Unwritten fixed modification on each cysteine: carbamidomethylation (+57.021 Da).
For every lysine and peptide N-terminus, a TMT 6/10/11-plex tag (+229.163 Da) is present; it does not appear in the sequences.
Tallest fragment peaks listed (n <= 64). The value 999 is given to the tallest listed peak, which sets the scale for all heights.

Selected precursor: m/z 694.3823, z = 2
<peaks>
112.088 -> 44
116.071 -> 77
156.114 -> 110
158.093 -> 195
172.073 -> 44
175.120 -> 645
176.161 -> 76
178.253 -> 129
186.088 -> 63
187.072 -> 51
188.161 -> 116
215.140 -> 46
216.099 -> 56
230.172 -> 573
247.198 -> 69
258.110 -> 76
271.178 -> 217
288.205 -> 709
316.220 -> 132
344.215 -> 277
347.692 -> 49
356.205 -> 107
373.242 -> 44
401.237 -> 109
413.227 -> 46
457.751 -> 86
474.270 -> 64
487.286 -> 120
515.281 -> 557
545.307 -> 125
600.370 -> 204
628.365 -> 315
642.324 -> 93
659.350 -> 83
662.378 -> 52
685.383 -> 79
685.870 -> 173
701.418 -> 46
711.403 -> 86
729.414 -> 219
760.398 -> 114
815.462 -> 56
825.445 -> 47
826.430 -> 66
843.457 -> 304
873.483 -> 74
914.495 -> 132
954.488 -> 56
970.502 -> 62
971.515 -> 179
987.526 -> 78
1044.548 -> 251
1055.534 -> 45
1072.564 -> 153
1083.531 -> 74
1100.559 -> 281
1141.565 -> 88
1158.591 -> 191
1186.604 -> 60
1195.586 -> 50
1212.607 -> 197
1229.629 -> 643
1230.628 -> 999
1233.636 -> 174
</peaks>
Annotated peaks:
ion	m/z
Imm-R-NH3	112.088
y1-NH3	158.093
internal GN	172.073
y1	175.120
internal NA	186.088
internal GE	187.072
internal LT	215.140
internal TN	216.099
cleaved tag	230.172
internal AGE	258.110
y2-NH3	271.178
y2	288.205
a1	316.220
b1	344.215
a2	373.242
b2	401.237
y4	474.270
a3	487.286
b3	515.281
y5	545.307
a4	600.370
b4	628.365
y6-NH3	642.324
y6	659.350
precursor-H2O²⁺	685.383
precursor-NH3²⁺	685.870
a5	701.418
b5-H2O	711.403
b5	729.414
y7	760.398
a6	815.462
b6-H2O	825.445
b6-NH3	826.430
b6	843.457
y8	873.483
b7	914.495
b8-NH3	954.488
y9-NH3	970.502
b8	971.515
y9	987.526
y10	1044.548
a9	1072.564
b9-NH3	1083.531
b9	1100.559
Peptide call: NGNLTNAGELR
Reliability: high
Theoretical neutral mass: 1386.7418 Da | Precursor error: +5.9 ppm | Share of listed intensity explained: 69% | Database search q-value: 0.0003 | Species: Desulfitobacterium hafniense | Cleavage: one end was not made by the enzyme

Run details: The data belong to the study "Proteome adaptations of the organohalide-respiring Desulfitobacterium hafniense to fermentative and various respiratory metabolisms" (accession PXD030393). The sample under study is from Desulfitobacterium hafniense DCB-2. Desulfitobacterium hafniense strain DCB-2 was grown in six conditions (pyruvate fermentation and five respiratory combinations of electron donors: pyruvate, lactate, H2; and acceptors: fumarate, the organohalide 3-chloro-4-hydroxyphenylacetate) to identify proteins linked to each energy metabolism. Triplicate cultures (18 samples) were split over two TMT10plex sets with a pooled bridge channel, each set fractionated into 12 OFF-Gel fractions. Digest: trypsin. Acquisition: HCD on Orbitrap Fusion Lumos.